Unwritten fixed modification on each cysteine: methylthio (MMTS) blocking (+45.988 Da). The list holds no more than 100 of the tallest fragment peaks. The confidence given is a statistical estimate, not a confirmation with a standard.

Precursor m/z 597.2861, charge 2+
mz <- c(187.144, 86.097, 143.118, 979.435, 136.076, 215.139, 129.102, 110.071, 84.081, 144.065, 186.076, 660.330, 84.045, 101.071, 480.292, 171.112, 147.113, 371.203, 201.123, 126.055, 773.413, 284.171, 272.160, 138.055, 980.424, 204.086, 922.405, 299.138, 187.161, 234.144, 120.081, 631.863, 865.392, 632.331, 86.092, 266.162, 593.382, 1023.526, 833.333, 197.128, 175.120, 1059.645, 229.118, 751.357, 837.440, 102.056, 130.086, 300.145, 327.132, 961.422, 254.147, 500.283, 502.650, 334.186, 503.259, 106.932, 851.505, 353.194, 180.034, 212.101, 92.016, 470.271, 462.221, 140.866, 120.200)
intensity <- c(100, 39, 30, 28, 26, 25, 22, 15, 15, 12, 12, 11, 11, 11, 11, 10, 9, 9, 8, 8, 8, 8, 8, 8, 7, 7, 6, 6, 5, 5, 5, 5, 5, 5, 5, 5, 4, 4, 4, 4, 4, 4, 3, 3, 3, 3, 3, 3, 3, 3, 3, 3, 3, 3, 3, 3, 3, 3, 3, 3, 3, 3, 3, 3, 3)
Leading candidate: TLGCLSTTHSK [confident]
Molecular formula: C48H84N14O17S2
Theoretical neutral mass: 1192.5580 Da
Precursor error: -0.3 ppm
Explained intensity: 61%
Stretches of unproven order: T1-L2, S6-T8
Peak labels:
imm. K-NH3: 84.081
imm. L/I: 86.097
imm. H: 110.071
y1-H2O: 129.102
y1-NH3: 130.086
LG-CO internal: 143.118
y1: 147.113
LG internal: 171.112
a2: 187.144
b2-H2O: 197.128
LS internal: 201.123
b2: 215.139
y2: 234.144
b3-H2O: 254.147
b3: 272.160
y3-H2O: 353.194
y3: 371.203
y6: 660.330
y7: 773.413
y8: 922.405
y9-H2O: 961.422
y9: 979.435

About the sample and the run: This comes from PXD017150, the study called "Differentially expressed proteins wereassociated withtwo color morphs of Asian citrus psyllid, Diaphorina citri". Taxon: Diaphorina citri. enzyme=trypsin. Instrument for these spectra: Q Exactive.